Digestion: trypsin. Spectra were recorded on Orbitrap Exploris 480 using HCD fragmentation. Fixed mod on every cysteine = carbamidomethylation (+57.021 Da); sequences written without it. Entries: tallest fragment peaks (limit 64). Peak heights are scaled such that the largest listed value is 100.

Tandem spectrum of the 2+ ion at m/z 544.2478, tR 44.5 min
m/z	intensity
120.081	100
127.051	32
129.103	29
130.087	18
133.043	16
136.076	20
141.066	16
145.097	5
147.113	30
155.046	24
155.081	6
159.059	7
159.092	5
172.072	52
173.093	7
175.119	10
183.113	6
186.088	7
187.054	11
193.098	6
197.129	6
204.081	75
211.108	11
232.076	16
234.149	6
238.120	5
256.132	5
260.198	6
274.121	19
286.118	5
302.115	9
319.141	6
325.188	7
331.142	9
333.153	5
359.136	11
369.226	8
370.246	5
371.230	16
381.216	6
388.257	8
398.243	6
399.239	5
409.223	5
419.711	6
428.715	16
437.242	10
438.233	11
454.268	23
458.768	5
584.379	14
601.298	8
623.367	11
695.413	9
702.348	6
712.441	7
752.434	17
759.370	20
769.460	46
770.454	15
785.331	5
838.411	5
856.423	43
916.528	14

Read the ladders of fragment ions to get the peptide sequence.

Charge 2+ and m/z 544.2478 put the neutral mass of the precursor at 1086.481 Da.

Reading the y ions from the C-terminus, with water plus a proton (19.018) as the start:
y1 147.113: +128.095 = K
y3 381.216: +234.103 = a gap (could be A + Y, or F + S, or H + P, in either order)
y4 438.233: +57.017 = G
y5 601.298: +163.065 = Y
y6 702.348: +101.050 = T
y7 759.370: +57.022 = G
y8 856.423: +97.053 = P
Delta mass, final y ion to intact peptide (MH+): 231.07 = a gap (could be A + C(+57.02), in either order)

The steps fix <231.07>PGTYG<234.103>K, where a mass stands for residues that they leave open.

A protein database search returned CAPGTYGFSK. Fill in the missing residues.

- C[Carbamidomethyl]A: calculated 231.068, observed 231.07
- FS: calculated 234.100, observed 234.103
The peptide's calculated mass is 1086.480 Da.

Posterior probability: 99%
Peaks accounted for: 120.081 is F immonium, 129.103 is y1-H2O, 130.087 is y1-NH3, 133.043 is a1, 136.076 is Y immonium, 147.113 is y1, 155.081 is int(PG), 204.081 is a2, 232.076 is b2, 238.120 is int(PGT-H2O), 256.132 is int(PGT), 381.216 is y3, 419.711 is y8-H2O(2+), 428.715 is y8(2+), 438.233 is y4, 601.298 is y5, 702.348 is y6, 759.370 is y7, 838.411 is y8-H2O, 856.423 is y8